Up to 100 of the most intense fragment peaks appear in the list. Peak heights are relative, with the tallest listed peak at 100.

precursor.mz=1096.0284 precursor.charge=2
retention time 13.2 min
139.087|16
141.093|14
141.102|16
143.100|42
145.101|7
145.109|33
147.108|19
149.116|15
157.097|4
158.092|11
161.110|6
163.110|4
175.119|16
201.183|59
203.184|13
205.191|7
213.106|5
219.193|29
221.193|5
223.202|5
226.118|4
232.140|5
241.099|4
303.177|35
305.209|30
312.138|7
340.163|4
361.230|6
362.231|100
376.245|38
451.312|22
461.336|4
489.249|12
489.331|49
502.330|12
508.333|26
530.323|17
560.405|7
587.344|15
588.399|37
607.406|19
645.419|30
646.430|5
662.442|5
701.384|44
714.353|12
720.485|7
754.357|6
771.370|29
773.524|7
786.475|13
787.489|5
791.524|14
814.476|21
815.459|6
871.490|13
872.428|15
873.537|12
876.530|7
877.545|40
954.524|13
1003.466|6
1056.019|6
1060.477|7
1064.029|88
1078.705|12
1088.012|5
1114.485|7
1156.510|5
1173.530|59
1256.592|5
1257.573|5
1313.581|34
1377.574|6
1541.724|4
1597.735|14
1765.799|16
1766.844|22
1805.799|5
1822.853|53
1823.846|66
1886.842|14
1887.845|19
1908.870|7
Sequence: (+304.21)-GPAGNIGM(+15.99)P(+15.99)GMTGPQGEAGR
Estimated confidence: possible
Other candidates: (+304.21)-GPAGNIGM(+15.99)PGM(+15.99)TGPQGEAGR (possible)
Localization is not certain.
Assigned peaks (top candidate): 175.119 = y1, 232.140 = y2, 303.177 = y3, 489.249 = y5, 714.353 = y7, 771.370 = y8, 872.428 = y9, 1003.466 = y10, 1060.477 = y11, 1173.530 = y12, 1377.574 = y14, 362.231 = b1, 530.323 = b3, 587.344 = b4, 701.384 = b5, 814.476 = b6, 871.490 = b7, 158.092 = y1-NH3, 754.357 = y8-NH3, 1156.510 = y12-NH3, 1313.581 = y14-CH4SO, 1597.735 = y17-CH4SO, 954.524 = b8-CH4SO, 502.330 = a3, 786.475 = a6, 1064.029 = parent-CH4SO++, 226.118 = int(PAG), 340.163 = int(PAGN), 305.209 = intact tag

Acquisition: The proteins were cleaved with trypsin. Instrument = Q Exactive.